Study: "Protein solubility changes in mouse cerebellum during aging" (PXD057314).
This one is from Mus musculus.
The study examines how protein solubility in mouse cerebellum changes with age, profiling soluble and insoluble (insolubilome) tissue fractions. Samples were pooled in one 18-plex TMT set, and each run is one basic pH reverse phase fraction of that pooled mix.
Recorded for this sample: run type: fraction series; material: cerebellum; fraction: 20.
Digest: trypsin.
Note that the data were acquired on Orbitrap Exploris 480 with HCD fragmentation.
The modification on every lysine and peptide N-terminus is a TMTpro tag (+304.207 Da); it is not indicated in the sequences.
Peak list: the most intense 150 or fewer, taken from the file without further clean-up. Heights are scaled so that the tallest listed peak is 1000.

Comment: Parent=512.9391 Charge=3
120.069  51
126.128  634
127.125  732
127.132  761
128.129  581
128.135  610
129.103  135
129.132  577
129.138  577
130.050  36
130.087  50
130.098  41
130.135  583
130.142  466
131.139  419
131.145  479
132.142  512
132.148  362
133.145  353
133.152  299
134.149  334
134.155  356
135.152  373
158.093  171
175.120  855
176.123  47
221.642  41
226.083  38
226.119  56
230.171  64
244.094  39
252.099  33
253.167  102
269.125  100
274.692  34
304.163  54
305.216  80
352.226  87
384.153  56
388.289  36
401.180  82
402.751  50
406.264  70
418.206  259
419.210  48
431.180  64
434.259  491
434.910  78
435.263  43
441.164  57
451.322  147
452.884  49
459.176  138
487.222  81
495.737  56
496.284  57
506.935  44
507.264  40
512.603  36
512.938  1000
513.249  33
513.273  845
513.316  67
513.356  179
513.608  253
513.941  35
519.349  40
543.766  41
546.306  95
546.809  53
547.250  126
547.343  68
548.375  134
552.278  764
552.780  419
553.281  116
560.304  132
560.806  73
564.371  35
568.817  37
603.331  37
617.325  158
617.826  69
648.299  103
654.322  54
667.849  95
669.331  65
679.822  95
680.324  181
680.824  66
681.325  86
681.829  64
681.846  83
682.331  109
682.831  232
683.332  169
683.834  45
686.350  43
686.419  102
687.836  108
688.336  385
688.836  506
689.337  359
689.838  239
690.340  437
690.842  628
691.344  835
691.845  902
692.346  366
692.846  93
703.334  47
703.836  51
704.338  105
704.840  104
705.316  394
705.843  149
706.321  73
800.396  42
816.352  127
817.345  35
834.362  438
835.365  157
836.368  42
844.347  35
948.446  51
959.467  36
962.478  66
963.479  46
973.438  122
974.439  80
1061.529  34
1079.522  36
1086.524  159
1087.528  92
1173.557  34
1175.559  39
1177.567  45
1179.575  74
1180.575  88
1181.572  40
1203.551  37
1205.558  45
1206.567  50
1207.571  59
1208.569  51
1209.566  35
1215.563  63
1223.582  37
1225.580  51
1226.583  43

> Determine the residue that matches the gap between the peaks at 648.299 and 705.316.
The residue mass of glycine (G) is 57.021, which matches the gap of 57.017.

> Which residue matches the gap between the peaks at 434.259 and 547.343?
The peaks are 113.084 apart, matching leucine or isoleucine (L/I) with residue mass 113.084.

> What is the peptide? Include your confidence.
1. ELREGTENER (0.99)

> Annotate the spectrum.
175.120 is y1 +R | 304.163 is y2 +E | 418.206 is y3 +N | 547.250 is y4 +E | 648.299 is y5 +T | 705.316 is y6 +G | 834.362 is y7 +E | 495.737 is y8++ +R | 552.278 is y9++ +L | 434.259 is b1 +E | 547.343 is b2 +L | 352.226 is b3++ +R | 560.304 is b7++ | 617.325 is b8++ +N | 681.846 is b9++ +E | 158.093 is y1-NH3 | 401.180 is y3-NH3 | 816.352 is y7-H2O | 973.438 is y8-NH3 | 487.222 is y8-NH3++ | 1086.524 is y9-NH3 | 543.766 is y9-NH3++ | 686.419 is b3-NH3 | 406.264 is a1 | 519.349 is a2 | 506.935 is precursor-H2O+++ | 512.938 is precursor+++ | 226.083 is internal EN-H2O | 244.094 is internal EN | 305.216 is whole tag | 126.128 is reporter ion | 127.125 is reporter ion | 127.132 is reporter ion | 128.129 is reporter ion | 128.135 is reporter ion | 129.132 is reporter ion | 129.138 is reporter ion | 130.135 is reporter ion | 130.142 is reporter ion | 131.139 is reporter ion | 131.145 is reporter ion | 132.142 is reporter ion | 132.148 is reporter ion | 133.145 is reporter ion | 133.152 is reporter ion | 134.149 is reporter ion | 134.155 is reporter ion | 135.152 is reporter ion | 176.123 is y1 13C | 419.210 is y3 13C | 435.263 is b1 13C | 513.273 is precursor+++ 13C | 513.608 is precursor+++ 13C2 | 513.941 is precursor+++ 13C3 | 552.780 is y9++ 13C | 553.281 is y9++ 13C2 | 560.806 is b7++ 13C | 617.826 is b8++ 13C | 706.321 is y6 13C | 835.365 is y7 13C | 836.368 is y7 13C2 | 974.439 is y8-NH3 13C | 1087.528 is y9-NH3 13C

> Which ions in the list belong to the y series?
y1, y2, y3, y4, y5, y6, y7, y8 and y9.

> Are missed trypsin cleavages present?
Missed after R3; count 1.

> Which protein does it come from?
Stromal interaction molecule 1 (Stim1, P70302), residues 302 to 311.

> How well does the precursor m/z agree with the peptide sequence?
Referenced to the computed m/z of 512.9361, the error is +5.9 ppm.